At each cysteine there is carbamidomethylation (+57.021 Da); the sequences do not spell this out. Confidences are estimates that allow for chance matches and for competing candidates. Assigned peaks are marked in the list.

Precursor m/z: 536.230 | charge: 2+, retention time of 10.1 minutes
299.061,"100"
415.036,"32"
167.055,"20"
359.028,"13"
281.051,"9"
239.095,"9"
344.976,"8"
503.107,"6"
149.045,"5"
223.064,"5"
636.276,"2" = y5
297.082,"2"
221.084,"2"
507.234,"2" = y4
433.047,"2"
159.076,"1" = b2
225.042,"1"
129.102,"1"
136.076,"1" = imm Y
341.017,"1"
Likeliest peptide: TGGGYEAM[Oxidation]NR (0.90)
Molecular formula: C42H66N14O17S
Theoretical neutral mass: 1070.4451 Da
Matched intensity: 3%
Bond coverage: 3 of 9
From protein: Predicted oxidoreductase (A0A0F7SIY2)
Protein positions: 125-134
Organism: Phaffia rhodozyma

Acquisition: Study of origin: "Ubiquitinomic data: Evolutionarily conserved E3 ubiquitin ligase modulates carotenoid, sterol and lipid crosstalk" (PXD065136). The analysed material came from Phaffia rhodozyma. Experimental condition: strain: CBS 6938; material: cells; time: 12 h culture; extract: K-ε-GG ubiquitin remnant peptide enrichment. The proteins were cleaved with trypsin. Instrument = Q Exactive HF-X; fragmentation = HCD.